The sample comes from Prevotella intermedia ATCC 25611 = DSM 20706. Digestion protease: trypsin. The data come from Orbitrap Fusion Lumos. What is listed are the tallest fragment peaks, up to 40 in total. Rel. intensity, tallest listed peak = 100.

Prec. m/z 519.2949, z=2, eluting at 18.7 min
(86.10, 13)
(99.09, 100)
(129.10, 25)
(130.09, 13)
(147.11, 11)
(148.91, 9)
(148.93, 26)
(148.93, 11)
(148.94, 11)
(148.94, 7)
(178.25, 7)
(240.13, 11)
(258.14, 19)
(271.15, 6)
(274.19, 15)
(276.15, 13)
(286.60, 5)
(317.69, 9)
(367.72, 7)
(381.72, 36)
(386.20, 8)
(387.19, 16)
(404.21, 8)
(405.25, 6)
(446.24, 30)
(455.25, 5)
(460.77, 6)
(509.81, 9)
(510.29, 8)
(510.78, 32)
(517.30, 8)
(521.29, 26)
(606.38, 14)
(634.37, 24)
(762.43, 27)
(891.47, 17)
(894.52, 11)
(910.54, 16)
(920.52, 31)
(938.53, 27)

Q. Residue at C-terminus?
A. K, that is, lysine.

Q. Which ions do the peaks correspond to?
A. 147.11 [y1]; 276.15 [y2]; 404.21 [y3]; 517.30 [y4]; 271.15 [b2]; 521.29 [b4]; 634.37 [b5]; 317.69 [b5++]; 762.43 [b6]; 381.72 [b6++]; 891.47 [b7]; 446.24 [b7++]; 129.10 [y1-H2O]; 130.09 [y1-NH3]; 258.14 [y2-H2O]; 386.20 [y3-H2O]; 387.19 [y3-NH3]; 606.38 [a5]; 510.29 [prec-H2O++]; 510.78 [prec-NH3++]; 86.10 [imm(L/I)]

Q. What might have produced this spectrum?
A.
* RNLHLQEK: 0.99

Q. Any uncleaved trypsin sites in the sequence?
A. The enzyme failed to cut after R1, giving a count of 1.

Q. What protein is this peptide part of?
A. 2-oxoglutarate oxidoreductase alpha subunit (CTM46_07445, A0A0S3UI63), residues 231 to 238; the same sequence is also encoded elsewhere (other genes: 10).